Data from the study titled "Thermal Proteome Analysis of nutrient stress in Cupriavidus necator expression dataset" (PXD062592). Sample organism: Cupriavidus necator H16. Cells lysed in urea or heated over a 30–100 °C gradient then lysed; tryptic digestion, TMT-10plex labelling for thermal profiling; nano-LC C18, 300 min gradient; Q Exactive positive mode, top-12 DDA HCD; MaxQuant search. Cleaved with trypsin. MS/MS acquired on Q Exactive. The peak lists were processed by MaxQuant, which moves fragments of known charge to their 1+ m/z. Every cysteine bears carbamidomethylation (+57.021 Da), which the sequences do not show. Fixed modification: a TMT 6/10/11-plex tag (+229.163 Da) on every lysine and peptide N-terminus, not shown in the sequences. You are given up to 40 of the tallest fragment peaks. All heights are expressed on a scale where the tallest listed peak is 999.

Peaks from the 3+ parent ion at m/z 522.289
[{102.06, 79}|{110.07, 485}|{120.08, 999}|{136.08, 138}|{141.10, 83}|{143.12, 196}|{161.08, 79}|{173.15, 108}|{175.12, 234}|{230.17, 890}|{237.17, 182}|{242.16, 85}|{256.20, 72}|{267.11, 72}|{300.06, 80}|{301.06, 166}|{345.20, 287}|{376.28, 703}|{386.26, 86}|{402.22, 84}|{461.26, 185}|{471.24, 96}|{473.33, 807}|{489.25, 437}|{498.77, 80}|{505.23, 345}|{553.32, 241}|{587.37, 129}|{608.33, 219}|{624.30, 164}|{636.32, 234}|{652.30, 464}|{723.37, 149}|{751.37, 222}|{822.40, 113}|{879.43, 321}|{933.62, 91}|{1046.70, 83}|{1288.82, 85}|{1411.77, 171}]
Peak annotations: [(376.28, "y1"), (473.33, "y2"), (237.17, "y2(2+)"), (587.37, "y3"), (345.20, "b1"), (505.23, "b2"), (652.30, "b3"), (751.37, "b4"), (822.40, "b5"), (879.43, "b6"), (624.30, "a3"), (723.37, "a4"), (120.08, "Imm-F"), (230.17, "tag ion")]
Ranked matches:
  N(+0.98)CFVAGVNPK, probability 99%
Calculated monoisotopic mass: 1563.8485 Da
Explained intensity: 59%
Bond coverage: 9 of 9
Protein: Succinate--CoA ligase [ADP-forming] subunit alpha (sucD, Q0KE74)
Stretches of unproven order: none